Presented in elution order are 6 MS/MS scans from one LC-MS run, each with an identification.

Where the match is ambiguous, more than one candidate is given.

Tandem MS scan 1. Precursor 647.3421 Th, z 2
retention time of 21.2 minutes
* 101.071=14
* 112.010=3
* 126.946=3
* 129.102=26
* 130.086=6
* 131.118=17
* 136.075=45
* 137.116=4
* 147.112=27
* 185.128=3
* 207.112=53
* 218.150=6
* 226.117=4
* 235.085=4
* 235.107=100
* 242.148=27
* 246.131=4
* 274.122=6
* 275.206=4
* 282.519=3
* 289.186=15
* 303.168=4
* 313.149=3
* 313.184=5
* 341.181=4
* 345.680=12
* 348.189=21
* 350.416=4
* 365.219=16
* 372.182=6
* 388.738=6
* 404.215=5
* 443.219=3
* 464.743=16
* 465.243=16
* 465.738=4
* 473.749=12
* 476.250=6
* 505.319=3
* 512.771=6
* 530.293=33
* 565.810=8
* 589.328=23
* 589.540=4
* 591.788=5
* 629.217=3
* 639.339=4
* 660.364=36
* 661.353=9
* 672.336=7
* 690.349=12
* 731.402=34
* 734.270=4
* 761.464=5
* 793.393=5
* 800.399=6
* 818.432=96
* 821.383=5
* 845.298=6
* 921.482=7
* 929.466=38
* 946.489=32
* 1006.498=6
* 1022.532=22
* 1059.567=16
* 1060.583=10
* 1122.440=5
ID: YALQSAAGKDAAK
Conf.: secure
PTMs: none; Mass error: -2.2 ppm; Intensity explained: 74%
Peak annotations: 147.112 (y1), 218.150 (y2), 289.186 (y3), 404.215 (y4), 589.328 (y6), 660.364 (y7), 731.402 (y8), 818.432 (y9), 946.489 (y10), 473.749 (y10²⁺), 1059.567 (y11), 530.293 (y11²⁺), 565.810 (y12²⁺), 235.107 (b2), 348.189 (b3), 476.250 (b4), 129.102 (y1-H2O), 130.086 (y1-NH3), 929.466 (y10-NH3), 464.743 (y10-H2O²⁺), 207.112 (a2), 185.128 (internal AL), 242.148 (internal LQ), 313.184 (internal ALQ), 101.071 (immonium Q), 136.075 (immonium Y), 465.243 (y10-H2O²⁺ 13C)

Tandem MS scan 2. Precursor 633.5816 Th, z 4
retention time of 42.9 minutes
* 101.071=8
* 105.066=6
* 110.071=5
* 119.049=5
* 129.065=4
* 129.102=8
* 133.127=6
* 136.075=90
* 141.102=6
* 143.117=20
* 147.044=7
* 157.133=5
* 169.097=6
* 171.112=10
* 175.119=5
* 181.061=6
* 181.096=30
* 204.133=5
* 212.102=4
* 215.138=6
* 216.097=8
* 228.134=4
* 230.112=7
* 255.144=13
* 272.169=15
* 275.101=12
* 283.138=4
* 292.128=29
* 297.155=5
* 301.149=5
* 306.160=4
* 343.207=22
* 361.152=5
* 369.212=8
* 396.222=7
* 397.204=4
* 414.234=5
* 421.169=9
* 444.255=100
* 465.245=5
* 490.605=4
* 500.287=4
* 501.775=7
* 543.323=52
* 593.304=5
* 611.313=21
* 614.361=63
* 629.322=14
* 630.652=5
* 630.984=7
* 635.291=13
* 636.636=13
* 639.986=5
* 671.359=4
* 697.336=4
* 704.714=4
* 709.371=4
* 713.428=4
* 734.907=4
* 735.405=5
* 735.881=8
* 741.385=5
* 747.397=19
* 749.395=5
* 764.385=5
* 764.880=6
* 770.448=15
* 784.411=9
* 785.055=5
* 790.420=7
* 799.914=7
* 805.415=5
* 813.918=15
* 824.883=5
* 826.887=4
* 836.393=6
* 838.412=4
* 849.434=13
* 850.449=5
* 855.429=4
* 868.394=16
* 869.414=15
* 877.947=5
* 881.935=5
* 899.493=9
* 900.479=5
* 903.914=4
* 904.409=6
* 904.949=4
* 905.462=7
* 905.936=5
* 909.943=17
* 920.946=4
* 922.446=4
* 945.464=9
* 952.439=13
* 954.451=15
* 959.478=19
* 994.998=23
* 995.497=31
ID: YQEIEEDRKKAELEGVAVTAPR
Conf.: secure
PTMs: none; Mass error: -2.1 ppm; Intensity explained: 56%
Peak annotations: 175.119 (y1), 272.169 (y2), 343.207 (y3), 444.255 (y4), 543.323 (y5), 614.361 (y6), 713.428 (y7), 770.448 (y8), 899.493 (y9), 747.397 (y20³⁺), 292.128 (b2), 421.169 (b3), 909.943 (b15²⁺), 959.478 (b16²⁺), 639.986 (b16³⁺), 994.998 (b17²⁺), 255.144 (y2-NH3), 275.101 (b2-NH3), 629.322 (p-NH3⁴⁺), 141.102 (internal AP-CO), 143.117 (internal VA-CO), 169.097 (internal AP), 171.112 (internal VA), 228.134 (internal GVA), 369.212 (internal VTAP), 101.071 (immonium Q), 136.075 (immonium Y), 995.497 (b17²⁺ 13C)

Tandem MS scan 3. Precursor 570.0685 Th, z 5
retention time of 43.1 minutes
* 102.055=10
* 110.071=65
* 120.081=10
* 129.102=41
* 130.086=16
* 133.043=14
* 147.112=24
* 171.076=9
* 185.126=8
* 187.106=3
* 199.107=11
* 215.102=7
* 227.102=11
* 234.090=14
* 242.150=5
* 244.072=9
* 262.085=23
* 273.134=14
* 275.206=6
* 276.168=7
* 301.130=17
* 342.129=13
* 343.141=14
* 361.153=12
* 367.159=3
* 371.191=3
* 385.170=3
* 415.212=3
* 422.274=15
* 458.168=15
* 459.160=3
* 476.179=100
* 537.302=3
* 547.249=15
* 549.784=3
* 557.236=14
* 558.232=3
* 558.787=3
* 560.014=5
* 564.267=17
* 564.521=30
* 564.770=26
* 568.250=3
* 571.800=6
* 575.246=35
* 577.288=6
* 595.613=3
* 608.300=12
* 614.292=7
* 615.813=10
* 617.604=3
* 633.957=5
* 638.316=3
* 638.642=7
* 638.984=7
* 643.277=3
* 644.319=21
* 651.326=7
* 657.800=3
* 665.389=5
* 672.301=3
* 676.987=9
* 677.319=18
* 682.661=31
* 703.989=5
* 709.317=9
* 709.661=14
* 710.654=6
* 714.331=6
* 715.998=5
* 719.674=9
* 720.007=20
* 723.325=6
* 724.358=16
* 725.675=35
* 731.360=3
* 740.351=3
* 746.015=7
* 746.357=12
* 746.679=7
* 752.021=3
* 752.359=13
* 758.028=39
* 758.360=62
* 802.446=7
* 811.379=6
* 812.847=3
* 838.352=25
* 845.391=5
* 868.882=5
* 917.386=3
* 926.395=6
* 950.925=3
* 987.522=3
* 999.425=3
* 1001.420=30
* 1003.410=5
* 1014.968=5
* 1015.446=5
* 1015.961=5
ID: C(cam)TVDVPEDLREAC(cam)ANENAHKDFKK
Conf.: secure
PTMs: carbamidomethylation on C1 and carbamidomethylation on C13; Mass error: -2.2 ppm; Intensity explained: 61%
Peak annotations: 147.112 (y1), 275.206 (y2), 422.274 (y3), 537.302 (y4), 665.389 (y5), 802.446 (y6), 987.522 (y8), 558.787 (y9²⁺), 615.813 (y10²⁺), 651.326 (y11²⁺), 644.319 (y16³⁺), 682.661 (y17³⁺), 725.675 (y18³⁺), 758.028 (y19³⁺), 262.085 (b2), 361.153 (b3), 476.179 (b4), 575.246 (b5), 672.301 (b6), 657.800 (b11²⁺), 129.102 (y1-H2O), 130.086 (y1-NH3), 549.784 (y9-H2O²⁺), 1014.968 (y17-NH3²⁺), 244.072 (b2-H2O), 343.141 (b3-H2O), 458.168 (b4-H2O), 557.236 (b5-H2O), 133.043 (a1), 234.090 (a2), 547.249 (a5), 187.106 (internal VD-CO), 199.107 (internal PE-CO), 215.102 (internal VD), 227.102 (internal PE), 276.168 (internal FK), 342.129 (internal PED), 740.351 (internal PEDLRE), 102.055 (immonium E), 110.071 (immonium H), 120.081 (immonium F), 758.360 (y19³⁺ 13C)

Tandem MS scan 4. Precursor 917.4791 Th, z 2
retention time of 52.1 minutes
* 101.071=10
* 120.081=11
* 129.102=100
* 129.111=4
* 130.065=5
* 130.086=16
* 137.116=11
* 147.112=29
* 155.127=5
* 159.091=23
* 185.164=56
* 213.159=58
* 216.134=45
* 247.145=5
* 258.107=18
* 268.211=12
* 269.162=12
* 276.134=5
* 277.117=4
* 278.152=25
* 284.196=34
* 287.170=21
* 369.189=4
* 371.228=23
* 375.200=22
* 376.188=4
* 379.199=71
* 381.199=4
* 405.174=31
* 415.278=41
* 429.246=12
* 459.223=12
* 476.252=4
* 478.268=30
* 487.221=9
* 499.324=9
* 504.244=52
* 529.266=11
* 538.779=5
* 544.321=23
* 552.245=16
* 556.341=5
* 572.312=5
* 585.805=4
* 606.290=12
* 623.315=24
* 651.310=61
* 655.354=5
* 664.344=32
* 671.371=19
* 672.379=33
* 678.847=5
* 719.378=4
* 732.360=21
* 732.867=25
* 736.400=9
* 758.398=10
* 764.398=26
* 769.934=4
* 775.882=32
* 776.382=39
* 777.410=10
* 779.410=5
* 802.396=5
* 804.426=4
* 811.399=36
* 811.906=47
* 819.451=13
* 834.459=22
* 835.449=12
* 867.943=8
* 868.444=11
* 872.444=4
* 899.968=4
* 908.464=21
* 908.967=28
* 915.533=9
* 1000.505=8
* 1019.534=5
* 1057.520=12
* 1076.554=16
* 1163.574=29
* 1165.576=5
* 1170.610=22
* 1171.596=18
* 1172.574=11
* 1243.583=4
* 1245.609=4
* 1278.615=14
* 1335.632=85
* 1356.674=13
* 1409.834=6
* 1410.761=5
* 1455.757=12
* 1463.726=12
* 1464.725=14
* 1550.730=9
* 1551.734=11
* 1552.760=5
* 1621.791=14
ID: VIASKGDSGGQGLWVTMK
Conf.: secure
PTMs: none; Mass error: -1.0 ppm; Intensity explained: 66%
Peak annotations: 147.112 (y1), 278.152 (y2), 379.199 (y3), 478.268 (y4), 664.344 (y5), 834.459 (y7), 1019.534 (y9), 1076.554 (y10), 538.779 (y10²⁺), 1163.574 (y11), 1278.615 (y12), 1335.632 (y13), 1463.726 (y14), 732.360 (y14²⁺), 775.882 (y15²⁺), 1621.791 (y16), 811.399 (y16²⁺), 867.943 (y17²⁺), 213.159 (b2), 284.196 (b3), 371.228 (b4), 499.324 (b5), 556.341 (b6), 671.371 (b7), 758.398 (b8), 872.444 (b10), 1000.505 (b11), 1057.520 (b12), 529.266 (b12²⁺), 1170.610 (b13), 585.805 (b13²⁺), 1356.674 (b14), 678.847 (b14²⁺), 1455.757 (b15), 129.102 (y1-H2O), 130.086 (y1-NH3), 802.396 (y16-H2O²⁺), 719.378 (b15-H2O²⁺), 185.164 (a2), 908.464 (p-H2O²⁺), 908.967 (p-NH3²⁺), 216.134 (internal SK), 269.162 (internal ASK-H2O), 287.170 (internal ASK), 101.071 (immonium Q), 159.091 (immonium W), 732.867 (y14²⁺ 13C), 776.382 (y15²⁺ 13C), 811.906 (y16²⁺ 13C), 868.444 (y17²⁺ 13C), 1464.725 (y14 13C)

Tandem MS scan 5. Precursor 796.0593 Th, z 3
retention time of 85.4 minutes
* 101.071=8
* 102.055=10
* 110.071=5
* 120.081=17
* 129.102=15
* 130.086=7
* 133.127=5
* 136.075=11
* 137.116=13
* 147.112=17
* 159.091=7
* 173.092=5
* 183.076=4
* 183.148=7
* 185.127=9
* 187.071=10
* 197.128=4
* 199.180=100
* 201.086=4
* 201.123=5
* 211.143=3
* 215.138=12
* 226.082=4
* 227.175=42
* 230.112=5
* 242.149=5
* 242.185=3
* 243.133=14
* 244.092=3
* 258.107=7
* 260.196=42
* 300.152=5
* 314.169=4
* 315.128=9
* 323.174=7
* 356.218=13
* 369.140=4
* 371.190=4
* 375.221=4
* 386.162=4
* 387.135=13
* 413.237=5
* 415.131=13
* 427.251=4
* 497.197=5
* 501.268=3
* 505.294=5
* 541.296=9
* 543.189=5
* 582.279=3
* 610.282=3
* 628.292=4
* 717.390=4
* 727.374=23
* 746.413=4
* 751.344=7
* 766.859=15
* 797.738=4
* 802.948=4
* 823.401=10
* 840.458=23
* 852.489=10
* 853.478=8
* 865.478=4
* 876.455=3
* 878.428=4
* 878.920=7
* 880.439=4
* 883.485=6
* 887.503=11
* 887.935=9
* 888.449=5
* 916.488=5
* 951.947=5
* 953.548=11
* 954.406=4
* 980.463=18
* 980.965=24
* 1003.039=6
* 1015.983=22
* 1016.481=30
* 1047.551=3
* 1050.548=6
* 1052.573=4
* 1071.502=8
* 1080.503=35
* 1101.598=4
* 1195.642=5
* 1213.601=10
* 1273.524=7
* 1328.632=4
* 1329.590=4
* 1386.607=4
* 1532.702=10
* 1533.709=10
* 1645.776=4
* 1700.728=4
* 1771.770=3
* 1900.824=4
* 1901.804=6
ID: LIEAGEQLGFDYGERFWDIK
Conf.: secure
PTMs: none; Mass error: -3.4 ppm; Intensity explained: 63%
Peak annotations: 147.112 (y1), 260.196 (y2), 375.221 (y3), 1050.548 (y8), 1213.601 (y9), 1328.632 (y10), 1532.702 (y12), 766.859 (y12²⁺), 1645.776 (y13), 823.401 (y13²⁺), 951.947 (y15²⁺), 980.463 (y16²⁺), 1015.983 (y17²⁺), 1080.503 (y18²⁺), 227.175 (b2), 356.218 (b3), 427.251 (b4), 129.102 (y1-H2O), 130.086 (y1-NH3), 242.185 (y2-H2O), 878.428 (y14-H2O²⁺), 878.920 (y14-NH3²⁺), 1071.502 (y18-H2O²⁺), 199.180 (a2), 173.092 (internal EA-CO), 183.076 (internal EA-H2O), 187.071 (internal GE), 201.086 (internal EA), 215.138 (internal IE-CO), 230.112 (internal EQ-CO), 242.149 (internal QL), 243.133 (internal IE), 258.107 (internal EQ), 314.169 (internal IEA), 315.128 (internal GEQ), 371.190 (internal EQL), 101.071 (immonium Q), 102.055 (immonium E), 120.081 (immonium F), 136.075 (immonium Y), 159.091 (immonium W), 980.965 (y16²⁺ 13C), 1016.481 (y17²⁺ 13C), 1533.709 (y12 13C)

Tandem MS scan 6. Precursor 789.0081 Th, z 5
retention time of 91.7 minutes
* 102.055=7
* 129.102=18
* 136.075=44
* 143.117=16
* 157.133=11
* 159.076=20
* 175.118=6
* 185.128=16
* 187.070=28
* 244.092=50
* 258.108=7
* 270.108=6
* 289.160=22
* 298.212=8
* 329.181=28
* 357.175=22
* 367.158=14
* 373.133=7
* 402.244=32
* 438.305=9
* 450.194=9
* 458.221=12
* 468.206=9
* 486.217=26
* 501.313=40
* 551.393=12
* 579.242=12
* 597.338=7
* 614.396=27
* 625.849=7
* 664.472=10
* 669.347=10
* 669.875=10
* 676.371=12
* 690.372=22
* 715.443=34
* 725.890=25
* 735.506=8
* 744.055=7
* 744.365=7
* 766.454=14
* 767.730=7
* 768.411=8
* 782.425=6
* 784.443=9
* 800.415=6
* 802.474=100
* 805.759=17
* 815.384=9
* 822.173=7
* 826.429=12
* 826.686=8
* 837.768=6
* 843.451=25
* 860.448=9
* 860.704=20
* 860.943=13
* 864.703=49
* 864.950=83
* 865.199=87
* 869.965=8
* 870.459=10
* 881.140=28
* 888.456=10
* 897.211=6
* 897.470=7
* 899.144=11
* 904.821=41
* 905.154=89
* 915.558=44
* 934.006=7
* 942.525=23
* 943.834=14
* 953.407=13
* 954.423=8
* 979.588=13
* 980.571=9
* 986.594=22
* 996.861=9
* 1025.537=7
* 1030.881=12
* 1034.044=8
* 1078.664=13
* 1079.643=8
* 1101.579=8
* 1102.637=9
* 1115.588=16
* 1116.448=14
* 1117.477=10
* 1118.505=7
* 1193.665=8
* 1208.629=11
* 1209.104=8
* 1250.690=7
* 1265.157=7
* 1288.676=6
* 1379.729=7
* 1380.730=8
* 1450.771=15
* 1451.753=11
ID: DAGIEPGPDTYLALLNAYAEKGDIDHVKQTLEKVEK
Conf.: probable
PTMs: none; Mass error: -1.6 ppm; Intensity explained: 37%
Peak annotations: 1102.637 (y9), 669.875 (y11²⁺), 869.965 (y15²⁺), 934.006 (y16²⁺), 1034.044 (y18²⁺), 1115.588 (y19²⁺), 744.055 (y19³⁺), 767.730 (y20³⁺), 805.759 (y21³⁺), 843.451 (y22³⁺), 881.140 (y23³⁺), 904.821 (y24³⁺), 942.525 (y25³⁺), 996.861 (y26³⁺), 187.070 (b2), 244.092 (b3), 357.175 (b4), 486.217 (b5), 953.407 (b10), 129.102 (y1-H2O), 860.943 (y15-H2O²⁺), 1025.537 (y18-NH3²⁺), 468.206 (b5-H2O), 159.076 (a2), 329.181 (a4), 458.221 (a5), 270.108 (internal GPD), 298.212 (internal LAL), 367.158 (internal PGPD), 102.055 (immonium E), 136.075 (immonium Y), 870.459 (y15²⁺ 13C), 905.154 (y24³⁺ 13C)

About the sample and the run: Origin (species): Homo sapiens. Experimental condition: extract: whole proteome; method: triplex SILAC (light/medium/heavy), basic reversed-phase fractionation, Q Exactive; silac mix: light lenalidomide 1 uM, medium lenalidomide 10 uM, heavy DMSO; fraction: 16. Peptides were produced with trypsin as the protease. Fragmentation = HCD.